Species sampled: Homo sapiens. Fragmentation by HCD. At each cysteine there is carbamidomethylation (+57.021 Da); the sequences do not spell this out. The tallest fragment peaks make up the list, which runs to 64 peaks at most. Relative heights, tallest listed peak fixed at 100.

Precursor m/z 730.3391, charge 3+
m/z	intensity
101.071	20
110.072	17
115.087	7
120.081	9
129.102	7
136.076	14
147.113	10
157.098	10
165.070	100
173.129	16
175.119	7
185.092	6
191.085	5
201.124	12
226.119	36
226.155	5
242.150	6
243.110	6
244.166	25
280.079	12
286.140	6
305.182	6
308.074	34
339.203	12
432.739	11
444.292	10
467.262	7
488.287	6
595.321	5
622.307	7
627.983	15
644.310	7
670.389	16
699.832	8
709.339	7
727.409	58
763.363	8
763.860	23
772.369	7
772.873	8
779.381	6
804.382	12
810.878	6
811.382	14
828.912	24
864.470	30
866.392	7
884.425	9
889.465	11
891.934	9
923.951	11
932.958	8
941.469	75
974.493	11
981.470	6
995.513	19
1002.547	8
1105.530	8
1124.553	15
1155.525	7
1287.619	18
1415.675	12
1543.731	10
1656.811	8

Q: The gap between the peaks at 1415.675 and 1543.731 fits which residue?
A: Delta = 128.056; match: glutamine (Q) (residue mass 128.059).

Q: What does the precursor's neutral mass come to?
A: 2187.995 Da, which is the difference m/z − 1.00728 multiplied by 3.

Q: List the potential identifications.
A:
- M[Oxidation]CPQLQQYEMHGPEGLRV: 99%

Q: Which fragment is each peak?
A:
| m/z | ion |
|---|---|
| 101.071 | immonium Q |
| 110.072 | immonium H |
| 136.076 | immonium Y |
| 226.119 | int. PQ |
| 242.150 | int. QL |
| 280.079 | a2 |
| 308.074 | b2 |
| 339.203 | int. PQL |
| 432.739 | y8(2+) |
| 444.292 | y4 |
| 467.262 | int. PQLQ |
| 595.321 | int. PQLQQ |
| 627.983 | y16(3+) |
| 644.310 | y11(2+) |
| 670.389 | y6 |
| 699.832 | y12-NH3(2+) |
| 727.409 | y7 |
| 763.363 | y13-H2O(2+) |
| 763.860 | y13-NH3(2+) |
| 772.369 | y13(2+) |
| 772.873 | y13(2+) M+1 |
| 828.912 | y14(2+) |
| 864.470 | y8 |
| 884.425 | y15-NH3(2+) |
| 932.958 | y16-NH3(2+) |
| 941.469 | y16(2+) |
| 995.513 | y9 |
| 1124.553 | y10 |
| 1287.619 | y11 |
| 1415.675 | y12 |
| 1543.731 | y13 |
| 1656.811 | y14 |